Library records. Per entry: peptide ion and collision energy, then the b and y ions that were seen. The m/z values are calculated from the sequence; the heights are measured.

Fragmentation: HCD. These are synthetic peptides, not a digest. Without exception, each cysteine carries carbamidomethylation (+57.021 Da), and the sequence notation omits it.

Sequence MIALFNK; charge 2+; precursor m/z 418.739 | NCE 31
147.113 17 y1
245.132 36 b2
261.156 100 y2
261.158 100 y4²⁺
316.169 12 b3
353.218 1 y6²⁺
408.224 76 y3
521.308 26 y4
576.321 2 b5
592.345 100 y5
705.429 20 y6

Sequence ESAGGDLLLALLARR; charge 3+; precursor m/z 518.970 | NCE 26
175.119 1 y1
201.632 1 y3²⁺
217.082 2 b2
258.174 1 y4²⁺
288.119 1 b3
314.716 1 y5²⁺
345.140 1 b4
350.235 1 y6²⁺
402.257 1 y3
406.777 3 y7²⁺
463.319 7 y8²⁺
519.861 11 y9²⁺
577.374 16 y10²⁺
605.885 47 y11²⁺
628.425 1 y5
634.396 100 y12²⁺
669.914 35 y13²⁺
699.462 1 y6
713.430 6 y14²⁺

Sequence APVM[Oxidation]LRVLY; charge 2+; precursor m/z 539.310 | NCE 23
169.097 13 b2
182.081 32 y1
268.166 10 b3
295.165 21 y2
342.697 1 b6²⁺
392.231 10 b7²⁺
415.201 7 b4
448.773 100 b8²⁺
455.265 14 y7²⁺
503.791 92 y8²⁺
528.285 5 b5
550.335 8 y4
663.419 13 y5
684.386 8 b6
783.455 17 b7
810.454 24 y6
896.539 26 b8
909.523 23 y7
1006.575 2 y8

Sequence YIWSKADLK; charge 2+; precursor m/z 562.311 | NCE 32
147.113 16 y1
260.197 49 y2
277.155 20 b2
375.224 4 y3
424.237 23 y7²⁺
446.261 10 y4
463.234 4 b3
480.779 8 y8²⁺
550.266 3 b4
574.356 10 y5
661.388 32 y6
678.361 1 b5
749.398 2 b6
847.467 100 y7
864.425 18 b7
960.551 6 y8
977.509 1 b8